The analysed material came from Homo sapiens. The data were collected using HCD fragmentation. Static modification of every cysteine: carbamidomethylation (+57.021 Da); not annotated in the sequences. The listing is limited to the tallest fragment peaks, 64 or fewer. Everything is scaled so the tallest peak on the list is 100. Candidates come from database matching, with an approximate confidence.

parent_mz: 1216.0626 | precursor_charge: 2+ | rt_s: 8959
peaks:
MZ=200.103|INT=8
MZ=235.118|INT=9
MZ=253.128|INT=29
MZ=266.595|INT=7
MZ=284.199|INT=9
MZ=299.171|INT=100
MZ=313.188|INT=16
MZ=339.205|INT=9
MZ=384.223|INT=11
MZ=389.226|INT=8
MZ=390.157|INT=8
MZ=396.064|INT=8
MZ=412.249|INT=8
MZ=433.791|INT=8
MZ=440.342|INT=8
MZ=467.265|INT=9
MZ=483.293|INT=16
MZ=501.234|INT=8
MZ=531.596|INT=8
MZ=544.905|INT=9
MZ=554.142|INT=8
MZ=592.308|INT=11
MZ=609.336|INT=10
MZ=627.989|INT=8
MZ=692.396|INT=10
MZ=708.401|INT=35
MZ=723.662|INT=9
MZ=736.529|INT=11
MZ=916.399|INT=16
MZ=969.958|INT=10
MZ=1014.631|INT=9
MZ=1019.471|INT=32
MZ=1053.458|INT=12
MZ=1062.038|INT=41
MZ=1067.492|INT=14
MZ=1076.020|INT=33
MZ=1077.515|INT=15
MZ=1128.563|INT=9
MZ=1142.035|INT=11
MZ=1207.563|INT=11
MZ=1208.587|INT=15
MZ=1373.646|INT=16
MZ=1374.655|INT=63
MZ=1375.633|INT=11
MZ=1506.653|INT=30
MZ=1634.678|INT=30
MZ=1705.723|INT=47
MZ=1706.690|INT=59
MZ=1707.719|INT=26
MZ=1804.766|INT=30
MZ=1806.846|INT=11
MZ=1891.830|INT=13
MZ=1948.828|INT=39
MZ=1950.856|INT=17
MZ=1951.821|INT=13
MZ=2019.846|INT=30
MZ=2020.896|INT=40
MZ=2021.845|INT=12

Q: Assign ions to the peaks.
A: {"299.171": "b3", "1705.723": "y15", "2020.896": "b20-NH3", "1948.828": "y18", "708.401": "b8-H2O", "1076.020": "b21++", "1019.471": "b20++", "2019.846": "y19", "1634.678": "y14", "1804.766": "y16", "483.293": "b5", "313.188": "internal AQL", "916.399": "y8", "1067.492": "b21-NH3++", "1891.830": "y17", "1053.458": "y9", "384.223": "internal AQLA", "1207.563": "precursor-NH3++", "609.336": "b7-H2O", "412.249": "b4", "200.103": "internal AQ"}

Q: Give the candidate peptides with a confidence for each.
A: VAQLAGSVAEMSAYHHGEQALMM
Estimated probability: 0.99
Runners-up: none in contention

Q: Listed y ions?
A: y8, y9, y14, y15, y16, y17, y18 and y19.

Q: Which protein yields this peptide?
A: DNA topoisomerase 2-beta (TOP2B, Q02880), residues 765 to 787.

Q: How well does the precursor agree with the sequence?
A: The calculated m/z comes out at 1216.0638, for an error of -1.0 ppm.

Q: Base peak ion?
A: At m/z 299.171 the ion is b3, which denotes the first 3 residues (VAQ), charge 1+.